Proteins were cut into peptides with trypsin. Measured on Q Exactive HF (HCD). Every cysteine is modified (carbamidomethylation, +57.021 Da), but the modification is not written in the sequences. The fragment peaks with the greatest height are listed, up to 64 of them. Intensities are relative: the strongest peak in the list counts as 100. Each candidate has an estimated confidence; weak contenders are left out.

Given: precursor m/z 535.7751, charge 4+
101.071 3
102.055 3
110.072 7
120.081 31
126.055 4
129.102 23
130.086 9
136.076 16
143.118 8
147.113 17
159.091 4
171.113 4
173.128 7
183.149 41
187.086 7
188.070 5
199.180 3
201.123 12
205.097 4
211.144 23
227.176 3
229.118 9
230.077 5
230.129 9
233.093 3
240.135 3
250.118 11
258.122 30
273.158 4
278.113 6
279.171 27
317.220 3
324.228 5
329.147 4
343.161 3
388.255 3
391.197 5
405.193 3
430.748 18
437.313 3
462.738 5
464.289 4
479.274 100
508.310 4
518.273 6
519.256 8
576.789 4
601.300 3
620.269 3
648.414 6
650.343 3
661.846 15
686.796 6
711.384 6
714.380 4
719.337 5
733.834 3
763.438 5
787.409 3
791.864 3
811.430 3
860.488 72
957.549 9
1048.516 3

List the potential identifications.
#1 NYIDNVVGIIDHHFDLQK (99%)

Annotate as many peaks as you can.
120.081 [F immonium] | 129.102 [y(1)-18] | 147.113 [y(1)] | 136.076 [Y immonium] | 661.846 [y(11)^2+] | 250.118 [a(2)] | 130.086 [y(1)-17] | 110.072 [H immonium] | 278.113 [b(2)] | 711.384 [y(12)^2+] | 391.197 [b(3)] | 719.337 [b(6)] | 462.738 [y(7)^2+] | 576.789 [y(9)^2+] | 329.147 [internal DNV] | 388.255 [y(3)] | 343.161 [internal IDN] | 787.409 [y(6)] | 620.269 [b(5)] | 101.071 [Q immonium]

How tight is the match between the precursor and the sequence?
We calculate m/z 535.7760, so the error is -1.7 ppm.

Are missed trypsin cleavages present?
Missed cleavages: none.